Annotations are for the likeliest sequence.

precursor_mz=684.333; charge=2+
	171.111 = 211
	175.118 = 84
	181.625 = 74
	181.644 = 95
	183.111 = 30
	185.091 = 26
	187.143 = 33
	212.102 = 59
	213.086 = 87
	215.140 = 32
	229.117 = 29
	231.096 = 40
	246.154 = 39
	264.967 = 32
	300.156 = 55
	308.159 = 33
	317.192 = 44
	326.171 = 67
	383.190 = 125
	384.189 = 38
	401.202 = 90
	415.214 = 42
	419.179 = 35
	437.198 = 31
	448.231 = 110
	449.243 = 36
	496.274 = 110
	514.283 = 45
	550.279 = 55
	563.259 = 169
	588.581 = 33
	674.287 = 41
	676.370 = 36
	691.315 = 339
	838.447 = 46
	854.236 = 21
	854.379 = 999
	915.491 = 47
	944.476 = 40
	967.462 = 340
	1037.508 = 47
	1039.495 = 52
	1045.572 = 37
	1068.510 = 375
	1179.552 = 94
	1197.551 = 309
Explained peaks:
175.118,y1 +R
246.154,y2 +A
317.192,y3 +A
448.231,y4 +M
563.259,y5 +D
691.315,y6 +Q
854.379,y7 +Y
967.462,y8 +L
1068.510,y9 +T
1197.551,y10 +E
171.111,b2 +AV
300.156,b3 +E
401.202,b4 +T
514.283,b5 +L
674.287,y6-17
419.179,y7-17(2+)
383.190,b4-18
496.274,b5-18
187.143,internal TL-28
213.086,internal ET-18
215.140,internal TL
229.117,internal VE
231.096,internal ET
Best candidate: AVETLYQDMAAR, probability 99%
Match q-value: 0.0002; Protein match: Large ribosomal subunit protein eL20A (RPL20A, P0CX23); Protein positions: 102-113; Observed mass: 1366.651 Da; Cleavage: one end was not made by the enzyme; Residues whose order the peaks leave open: A1-V2

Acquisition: Sampled organism(s): Saccharomyces cerevisiae. Conditions of this sample: strain: BY4741; material: isolated vacuoles; genotype: vps35 deletion; time: stationary phase. Peptides were produced with trypsin as the protease. Instrument used: Orbitrap Eclipse. Fragmentation used: HCD.